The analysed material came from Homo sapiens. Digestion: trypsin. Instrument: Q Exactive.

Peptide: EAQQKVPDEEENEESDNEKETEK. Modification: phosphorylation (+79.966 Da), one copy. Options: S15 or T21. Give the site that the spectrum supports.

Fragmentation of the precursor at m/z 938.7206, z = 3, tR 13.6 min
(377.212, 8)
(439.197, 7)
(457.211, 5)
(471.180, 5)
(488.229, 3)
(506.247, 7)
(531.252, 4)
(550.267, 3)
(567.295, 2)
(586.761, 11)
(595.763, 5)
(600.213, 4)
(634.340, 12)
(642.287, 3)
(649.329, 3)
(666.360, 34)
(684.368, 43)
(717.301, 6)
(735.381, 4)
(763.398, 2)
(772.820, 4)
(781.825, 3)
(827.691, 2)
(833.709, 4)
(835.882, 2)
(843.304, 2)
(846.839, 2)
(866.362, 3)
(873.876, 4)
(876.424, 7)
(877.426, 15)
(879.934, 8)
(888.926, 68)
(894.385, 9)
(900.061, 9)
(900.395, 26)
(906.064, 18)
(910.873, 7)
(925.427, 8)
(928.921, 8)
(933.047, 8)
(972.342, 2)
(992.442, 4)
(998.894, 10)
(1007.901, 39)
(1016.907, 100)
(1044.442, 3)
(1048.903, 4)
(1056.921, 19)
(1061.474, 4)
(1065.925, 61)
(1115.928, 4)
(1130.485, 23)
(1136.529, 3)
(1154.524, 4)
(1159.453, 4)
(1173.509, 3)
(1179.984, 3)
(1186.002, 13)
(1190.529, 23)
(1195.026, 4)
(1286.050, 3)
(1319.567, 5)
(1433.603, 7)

Localized to S15: EAQQKVPDEEENEES(+79.97)DNEKETEK. S15 fits y4 at 506.247, y5 at 634.340 and y7 at 877.426; the alternative, T21, fails to.

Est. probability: 0.99
Peak labels: b4-H2O = 439.197; b4 = 457.211; y4-H2O = 488.229; y4 = 506.247; b5-H2O = 567.295; y10-H3PO4^2 = 595.763; int(PDEEE) = 600.213; y5 = 634.340; b11^2 = 642.287; b6-H2O = 666.360; b6 = 684.368; y12-H3PO4^2 = 717.301; y6 = 763.398; y13-H3PO4^2 = 781.825; y7 = 877.426; prec-H3PO4^3 = 906.064; y15-H3PO4^2 = 910.873; prec-NH3^3 = 933.047; y8 = 992.442; y17-H3PO4^2 = 1016.907; y9-H3PO4 = 1061.474; y19-H3PO4^2 = 1130.485; b10-H2O = 1136.529; b10 = 1154.524; y9 = 1159.453; y10-H3PO4 = 1190.529; y11-H3PO4 = 1319.567; y12-H3PO4 = 1433.603